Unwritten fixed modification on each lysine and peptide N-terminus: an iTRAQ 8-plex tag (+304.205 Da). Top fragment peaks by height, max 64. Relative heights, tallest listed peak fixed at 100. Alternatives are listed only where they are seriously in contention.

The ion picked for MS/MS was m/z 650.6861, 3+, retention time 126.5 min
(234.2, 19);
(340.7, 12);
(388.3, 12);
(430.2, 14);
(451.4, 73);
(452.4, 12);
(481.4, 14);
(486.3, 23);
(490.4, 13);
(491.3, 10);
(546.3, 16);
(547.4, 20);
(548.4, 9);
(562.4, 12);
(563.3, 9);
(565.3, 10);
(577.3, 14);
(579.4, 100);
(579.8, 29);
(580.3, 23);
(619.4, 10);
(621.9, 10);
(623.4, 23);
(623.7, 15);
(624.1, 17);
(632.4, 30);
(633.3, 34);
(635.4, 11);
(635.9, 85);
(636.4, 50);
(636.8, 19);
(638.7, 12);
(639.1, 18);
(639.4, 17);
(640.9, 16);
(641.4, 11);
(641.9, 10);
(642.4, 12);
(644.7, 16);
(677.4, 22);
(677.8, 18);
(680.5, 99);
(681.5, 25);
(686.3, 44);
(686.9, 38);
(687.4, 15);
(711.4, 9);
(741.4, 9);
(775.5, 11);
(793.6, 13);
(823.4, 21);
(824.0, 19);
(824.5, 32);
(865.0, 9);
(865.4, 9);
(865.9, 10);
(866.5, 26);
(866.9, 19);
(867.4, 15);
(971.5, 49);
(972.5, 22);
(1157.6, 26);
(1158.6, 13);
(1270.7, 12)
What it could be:
  DQYLM(+15.99)WLTQK (confidence 99%)
Modified residues: oxidation on M5 | Formula: C75[13C]14H140N20[15N]2O24S | Observed mass: 1949.036 Da | Order taken from the database: D1-Y3
What each peak is:
(234.2, 19) [?];
(340.7, 12) [y3 2+];
(388.3, 12) [?];
(430.2, 14) [?];
(451.4, 73) [y1];
(452.4, 12) [y1 iso1];
(481.4, 14) [?];
(486.3, 23) [b5 2+];
(490.4, 13) [y5 2+];
(491.3, 10) [?];
(546.3, 16) [?];
(547.4, 20) [?];
(548.4, 9) [?];
(562.4, 12) [y2-NH3];
(563.3, 9) [?];
(565.3, 10) [?];
(577.3, 14) [?];
(579.4, 100) [y2 or b6 2+];
(579.8, 29) [?];
(580.3, 23) [?];
(619.4, 10) [?];
(621.9, 10) [?];
(623.4, 23) [?];
(623.7, 15) [?];
(624.1, 17) [?];
(632.4, 30) [?];
(633.3, 34) [?];
(635.4, 11) [?];
(635.9, 85) [b7 2+];
(636.4, 50) [?];
(636.8, 19) [?];
(638.7, 12) [?];
(639.1, 18) [?];
(639.4, 17) [?];
(640.9, 16) [?];
(641.4, 11) [?];
(641.9, 10) [?];
(642.4, 12) [?];
(644.7, 16) [precursor-H2O 3+];
(677.4, 22) [b8-H2O 2+];
(677.8, 18) [?];
(680.5, 99) [y3];
(681.5, 25) [y3 iso1];
(686.3, 44) [b8 2+];
(686.9, 38) [?];
(687.4, 15) [?];
(711.4, 9) [b3];
(741.4, 9) [b9-H2O 2+];
(775.5, 11) [y4-H2O];
(793.6, 13) [y4];
(823.4, 21) [?];
(824.0, 19) [?];
(824.5, 32) [b4];
(865.0, 9) [?];
(865.4, 9) [?];
(865.9, 10) [?];
(866.5, 26) [?];
(866.9, 19) [?];
(867.4, 15) [?];
(971.5, 49) [b5];
(972.5, 22) [b5 iso1];
(1157.6, 26) [b6];
(1158.6, 13) [b6 iso1];
(1270.7, 12) [b7]

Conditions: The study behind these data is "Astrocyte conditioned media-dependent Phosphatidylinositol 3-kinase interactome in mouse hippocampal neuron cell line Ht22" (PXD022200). Organism: Mus musculus. The study asks which proteins bind neuronal PI3K in response to astrocyte-secreted signals. Sample details: strain: Ht22; material: cells; extract: PI3K p85 immunoprecipitate; mixed channels: astrocyte conditioned media x3, cell-free media x3, blocking-peptide negative control. enzyme=trypsin. MS/MS on Orbitrap Fusion, fragmentation by CID. Low-resolution MS/MS; allow 0.5 m/z on fragment masses.